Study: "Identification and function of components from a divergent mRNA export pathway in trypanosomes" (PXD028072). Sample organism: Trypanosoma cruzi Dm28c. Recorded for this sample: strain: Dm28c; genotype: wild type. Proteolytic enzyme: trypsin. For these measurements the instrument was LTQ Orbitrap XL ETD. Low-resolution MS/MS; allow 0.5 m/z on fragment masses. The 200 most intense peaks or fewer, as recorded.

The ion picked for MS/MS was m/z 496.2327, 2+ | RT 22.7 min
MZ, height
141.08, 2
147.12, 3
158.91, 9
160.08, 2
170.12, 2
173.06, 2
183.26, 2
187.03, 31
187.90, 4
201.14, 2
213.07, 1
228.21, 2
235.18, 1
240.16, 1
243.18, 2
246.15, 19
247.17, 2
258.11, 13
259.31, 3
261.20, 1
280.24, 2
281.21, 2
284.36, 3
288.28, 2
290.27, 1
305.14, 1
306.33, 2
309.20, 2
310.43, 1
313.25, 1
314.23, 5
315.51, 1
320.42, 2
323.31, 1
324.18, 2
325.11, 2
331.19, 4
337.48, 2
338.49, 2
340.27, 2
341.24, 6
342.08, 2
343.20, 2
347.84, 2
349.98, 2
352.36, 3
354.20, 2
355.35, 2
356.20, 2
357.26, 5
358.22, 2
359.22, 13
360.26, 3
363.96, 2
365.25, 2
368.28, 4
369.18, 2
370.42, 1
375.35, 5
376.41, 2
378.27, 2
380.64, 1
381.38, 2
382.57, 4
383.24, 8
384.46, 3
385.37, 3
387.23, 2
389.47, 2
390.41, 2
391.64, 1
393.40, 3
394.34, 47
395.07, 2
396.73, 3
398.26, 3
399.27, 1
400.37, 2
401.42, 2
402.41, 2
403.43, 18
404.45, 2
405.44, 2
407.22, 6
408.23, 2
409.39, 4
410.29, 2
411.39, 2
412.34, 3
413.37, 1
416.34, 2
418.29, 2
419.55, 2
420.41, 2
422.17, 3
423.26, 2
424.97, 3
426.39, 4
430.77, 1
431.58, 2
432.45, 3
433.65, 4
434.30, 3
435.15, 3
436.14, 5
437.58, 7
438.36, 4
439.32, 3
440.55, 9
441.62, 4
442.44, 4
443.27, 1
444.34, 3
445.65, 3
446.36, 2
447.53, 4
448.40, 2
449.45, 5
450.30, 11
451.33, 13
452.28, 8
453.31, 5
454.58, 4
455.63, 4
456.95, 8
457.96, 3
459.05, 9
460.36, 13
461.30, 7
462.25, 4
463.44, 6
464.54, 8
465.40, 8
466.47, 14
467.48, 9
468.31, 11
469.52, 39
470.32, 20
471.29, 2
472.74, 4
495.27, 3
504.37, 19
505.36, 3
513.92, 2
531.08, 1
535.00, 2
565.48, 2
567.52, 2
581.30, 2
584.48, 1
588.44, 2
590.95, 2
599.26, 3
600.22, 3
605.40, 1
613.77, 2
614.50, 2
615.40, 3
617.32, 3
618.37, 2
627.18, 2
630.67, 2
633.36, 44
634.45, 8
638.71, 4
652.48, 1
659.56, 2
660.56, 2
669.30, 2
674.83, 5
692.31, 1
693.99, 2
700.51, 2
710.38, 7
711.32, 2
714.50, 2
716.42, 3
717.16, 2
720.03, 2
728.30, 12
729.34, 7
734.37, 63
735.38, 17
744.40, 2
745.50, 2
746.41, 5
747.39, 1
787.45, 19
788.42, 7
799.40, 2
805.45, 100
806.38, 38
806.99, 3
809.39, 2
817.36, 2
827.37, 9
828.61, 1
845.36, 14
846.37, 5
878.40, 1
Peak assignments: 147.12: y1 | 187.03: b2 | 228.21: y2-18 | 246.15: y2 | 258.11: b3 | 357.26: y3-18 | 359.22: b4 | 360.26: b4 isotope | 394.34: y7-18^2+ | 403.43: y7^2+ | 504.37: y4 | 505.36: y4 isotope | 599.26: b6-18 | 617.32: b6 | 618.37: b6 isotope | 633.36: y5 | 634.45: y5 isotope | 728.30: b7-18 | 729.34: b7-18 isotope | 734.37: y6 | 735.38: y6 isotope | 787.45: y7-18 | 805.45: y7 | 806.38: y7 isotope | 827.37: b8-18 | 845.36: b8 | 846.37: b8 isotope
Putative peptide: GEATEEEVK, 0.99
Explained intensity: 46%
Bond coverage: 7 of 8
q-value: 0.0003
Protein's organism: Trypanosoma cruzi
Precursor neutral mass: 990.451 Da